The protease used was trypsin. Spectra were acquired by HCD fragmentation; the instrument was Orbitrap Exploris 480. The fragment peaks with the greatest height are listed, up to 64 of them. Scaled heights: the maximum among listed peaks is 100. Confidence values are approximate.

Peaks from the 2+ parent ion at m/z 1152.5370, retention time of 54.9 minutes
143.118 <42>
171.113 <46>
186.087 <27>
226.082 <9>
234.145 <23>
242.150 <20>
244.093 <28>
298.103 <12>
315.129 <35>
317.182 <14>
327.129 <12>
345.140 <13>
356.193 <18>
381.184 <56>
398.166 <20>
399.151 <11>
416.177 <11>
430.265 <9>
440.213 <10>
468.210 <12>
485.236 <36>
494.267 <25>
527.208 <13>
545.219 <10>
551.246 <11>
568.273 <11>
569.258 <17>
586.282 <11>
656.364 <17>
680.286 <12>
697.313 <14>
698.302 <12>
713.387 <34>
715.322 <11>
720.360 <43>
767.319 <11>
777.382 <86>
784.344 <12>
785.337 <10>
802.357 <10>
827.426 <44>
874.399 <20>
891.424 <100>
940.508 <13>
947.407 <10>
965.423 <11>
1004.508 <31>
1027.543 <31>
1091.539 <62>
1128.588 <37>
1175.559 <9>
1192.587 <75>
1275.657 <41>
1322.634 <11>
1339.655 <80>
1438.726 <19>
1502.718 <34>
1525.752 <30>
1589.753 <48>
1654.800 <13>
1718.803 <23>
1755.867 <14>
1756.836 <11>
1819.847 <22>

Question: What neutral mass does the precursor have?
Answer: In daltons, 2303.059, from (m/z − 1.00728) × 2.

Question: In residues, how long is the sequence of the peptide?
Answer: 21 amino acid residues.

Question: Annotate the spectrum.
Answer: 234.145 -> y2; 381.184 -> y3; 494.267 -> y4; 720.360 -> y6; 777.382 -> y7; 891.424 -> y8; 1004.508 -> y9; 1091.539 -> y10; 1192.587 -> y11; 1339.655 -> y12; 1502.718 -> y13; 1589.753 -> y14; 1718.803 -> y15; 1819.847 -> y16; 171.113 -> b2; 242.150 -> b3; 356.193 -> b4; 485.236 -> b5; 586.282 -> b6; 715.322 -> b7; 802.357 -> b8; 965.423 -> b9; 317.182 -> y3-CH4SO; 430.265 -> y4-CH4SO; 656.364 -> y6-CH4SO; 713.387 -> y7-CH4SO; 827.426 -> y8-CH4SO; 874.399 -> y8-NH3; 940.508 -> y9-CH4SO; 1027.543 -> y10-CH4SO; 1128.588 -> y11-CH4SO; 1175.559 -> y11-NH3; 1275.657 -> y12-CH4SO; 1322.634 -> y12-NH3; 1438.726 -> y13-CH4SO; 1525.752 -> y14-CH4SO; 1654.800 -> y15-CH4SO; 468.210 -> b5-NH3; 568.273 -> b6-H2O; 569.258 -> b6-NH3; 697.313 -> b7-H2O; 698.302 -> b7-NH3; 784.344 -> b8-H2O; 785.337 -> b8-NH3; 947.407 -> b9-H2O; 143.118 -> a2; 186.087 -> int AN; 226.082 -> int NE-H2O; 244.093 -> int NE; 315.129 -> int ANE; 327.129 -> int NET-H2O; 345.140 -> int NET; 398.166 -> int NGPE; 416.177 -> int ANET

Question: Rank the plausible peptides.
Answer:
* AVANETESYFTSINGPEIM[Oxidation]SK: 99%

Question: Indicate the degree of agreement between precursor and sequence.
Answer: The error is -1.4 ppm relative to the theoretical m/z of 1152.5386.

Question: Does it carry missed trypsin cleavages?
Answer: There are none.

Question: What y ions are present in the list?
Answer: y2, y3, y4, y6, y7, y8, y9, y10, y11, y12, y13, y14, y15 and y16.

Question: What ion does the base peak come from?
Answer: m/z 891.424 represents y8, namely the last 8 residues (NGPEIMSK), charge 1+.